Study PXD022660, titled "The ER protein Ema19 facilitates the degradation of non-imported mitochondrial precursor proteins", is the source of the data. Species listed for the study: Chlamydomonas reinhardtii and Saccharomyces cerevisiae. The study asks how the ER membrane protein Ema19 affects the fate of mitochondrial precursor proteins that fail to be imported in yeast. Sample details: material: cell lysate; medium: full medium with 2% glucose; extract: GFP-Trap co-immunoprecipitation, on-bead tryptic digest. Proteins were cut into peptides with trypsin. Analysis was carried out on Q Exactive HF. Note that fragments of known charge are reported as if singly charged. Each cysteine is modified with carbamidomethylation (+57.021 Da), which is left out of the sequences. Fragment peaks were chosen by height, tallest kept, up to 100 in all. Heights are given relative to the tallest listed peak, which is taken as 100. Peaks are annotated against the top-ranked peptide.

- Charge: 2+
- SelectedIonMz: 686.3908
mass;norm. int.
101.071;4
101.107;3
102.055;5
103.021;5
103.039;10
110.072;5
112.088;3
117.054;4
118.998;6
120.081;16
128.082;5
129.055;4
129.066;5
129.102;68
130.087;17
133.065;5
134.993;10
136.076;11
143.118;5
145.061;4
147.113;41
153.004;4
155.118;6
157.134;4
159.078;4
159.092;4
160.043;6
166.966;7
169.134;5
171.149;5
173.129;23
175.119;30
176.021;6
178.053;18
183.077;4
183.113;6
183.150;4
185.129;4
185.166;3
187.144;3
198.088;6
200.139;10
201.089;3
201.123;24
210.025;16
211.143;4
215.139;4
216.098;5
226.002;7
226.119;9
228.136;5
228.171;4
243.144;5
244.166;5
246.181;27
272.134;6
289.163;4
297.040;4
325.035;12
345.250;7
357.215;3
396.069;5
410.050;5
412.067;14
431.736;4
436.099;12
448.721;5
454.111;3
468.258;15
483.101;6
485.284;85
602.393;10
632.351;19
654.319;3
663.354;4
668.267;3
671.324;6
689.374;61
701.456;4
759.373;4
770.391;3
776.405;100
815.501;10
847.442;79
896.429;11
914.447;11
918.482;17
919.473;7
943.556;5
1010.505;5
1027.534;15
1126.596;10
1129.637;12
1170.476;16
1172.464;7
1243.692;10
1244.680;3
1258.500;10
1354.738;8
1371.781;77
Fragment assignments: 1371.78 p | 129.10 y1-18 | 147.11 y1 | 246.18 y2 | 130.09 y1-17 | 1027.53 b9 | 1129.64 y10 | 914.45 b8 | 896.43 b8-18 | 602.39 y6 | 1126.60 b10 | 1243.69 y11 | 815.50 y8 | 226.12 b2-17 | 345.25 y3 | 671.32 b5 | 448.72 b8-18(2+) | 1010.51 b9-17 | 243.14 b2 | 943.56 y9 | 228.17 y2-18 | 701.46 y7 | 101.07 imm. Q | 159.09 imm. W | 101.11 a1 | 770.39 b6
Suggested sequence: KNWQNVGSLVVK (prob. 99%)
Modified residues: none
Formula: C62H102N18O17
Calculated mass: 1370.7670 Da
Error: +0.0 ppm
Share of listed intensity explained: 31%
Bond coverage: 10 of 11
Protein's organism: Saccharomyces cerevisiae
Observed mass: 1370.767 Da